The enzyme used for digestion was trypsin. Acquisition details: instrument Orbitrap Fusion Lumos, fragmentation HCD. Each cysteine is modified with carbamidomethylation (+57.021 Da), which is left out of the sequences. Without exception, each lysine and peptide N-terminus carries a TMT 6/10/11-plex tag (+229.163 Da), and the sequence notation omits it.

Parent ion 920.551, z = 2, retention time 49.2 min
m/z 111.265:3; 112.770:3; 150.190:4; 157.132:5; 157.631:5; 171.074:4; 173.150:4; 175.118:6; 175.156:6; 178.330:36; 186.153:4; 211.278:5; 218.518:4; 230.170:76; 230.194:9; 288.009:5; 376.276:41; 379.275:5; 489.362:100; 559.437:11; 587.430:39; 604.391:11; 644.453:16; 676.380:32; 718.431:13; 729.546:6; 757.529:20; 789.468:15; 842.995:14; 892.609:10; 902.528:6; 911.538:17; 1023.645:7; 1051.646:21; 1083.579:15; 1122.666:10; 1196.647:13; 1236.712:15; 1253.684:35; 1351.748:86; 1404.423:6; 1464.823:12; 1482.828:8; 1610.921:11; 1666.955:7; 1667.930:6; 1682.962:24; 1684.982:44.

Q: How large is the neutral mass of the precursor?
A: M = (m/z − 1.00728) × 2 = 1839.087 Da.

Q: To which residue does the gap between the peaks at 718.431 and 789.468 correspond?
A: A difference of 71.037 is observed; it matches alanine (A), residue mass 71.037.

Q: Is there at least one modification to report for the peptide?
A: Negative.

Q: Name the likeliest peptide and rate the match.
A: KGLYMANDLK, high

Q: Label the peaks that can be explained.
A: y1 +K at 376.276, y2 +L at 489.362, y3 +D at 604.391, y4 +N at 718.431, y5 +A at 789.468, y7 +YM at 1083.579, y8 +L at 1196.647, y9 +G at 1253.684, b1 +K at 587.430, b2 +G at 644.453, b3 +L at 757.529, b5 +YM at 1051.646, b6 +A at 1122.666, b7 +N at 1236.712, b8 +D at 1351.748, b8++ at 676.380, b9 +L at 1464.823, a1 at 559.437, a3 at 729.546, a5 at 1023.645, parent-H2O++ at 911.538, intact tag at 230.170

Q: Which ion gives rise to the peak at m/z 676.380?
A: The ion observed at m/z 676.380 is b8++. It represents the first 8 residues (KGLYMAND), charge 2+.

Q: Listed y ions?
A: y1, y2, y3, y4, y5, y7, y8 and y9.

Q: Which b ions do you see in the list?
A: b1, b2, b3, b5, b6, b7, b8 and b9.